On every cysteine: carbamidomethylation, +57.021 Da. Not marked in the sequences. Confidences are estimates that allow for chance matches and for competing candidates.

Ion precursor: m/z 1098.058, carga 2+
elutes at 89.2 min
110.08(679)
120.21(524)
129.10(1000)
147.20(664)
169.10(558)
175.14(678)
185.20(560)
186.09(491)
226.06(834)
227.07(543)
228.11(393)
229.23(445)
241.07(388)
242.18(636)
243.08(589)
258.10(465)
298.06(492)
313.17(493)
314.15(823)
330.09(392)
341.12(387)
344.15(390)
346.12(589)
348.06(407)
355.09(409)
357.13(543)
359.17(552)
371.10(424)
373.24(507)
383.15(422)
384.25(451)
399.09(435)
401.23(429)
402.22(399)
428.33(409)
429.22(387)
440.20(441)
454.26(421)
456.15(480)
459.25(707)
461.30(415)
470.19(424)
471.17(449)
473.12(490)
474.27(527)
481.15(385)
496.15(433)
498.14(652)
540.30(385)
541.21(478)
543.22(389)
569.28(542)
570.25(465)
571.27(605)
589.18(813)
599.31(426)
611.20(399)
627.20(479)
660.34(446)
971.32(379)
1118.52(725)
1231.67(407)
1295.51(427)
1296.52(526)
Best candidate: ANQFLGM[Oxidation]DALPTFIAN[Deamidated]DVIK (confident, 98%)
Bonds covered: 9 of 19
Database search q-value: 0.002
Observed mass: 2194.101 Da
Order taken from the database: A1-Q3, L5-A9, P11-I14, V18-I19
Identified fragments: [(129.10, "y(1)-H2O"), (147.20, "y(1)"), (242.18, "y(2)-H2O"), (314.15, "b(3)"), (359.17, "y(3)"), (461.30, "b(4)"), (474.27, "y(4)"), (589.18, "y(5)"), (660.34, "y(6)"), (1118.52, "y(10)"), (1231.67, "y(11)")]

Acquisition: Taxonomy: Salmonella phage SPN3US. Sample conditions: material: cells; medium: M9CA medium with glucose. Digest: trypsin. Instrument: Orbitrap Fusion Lumos. Fragment m/z values are accurate only to about 0.5.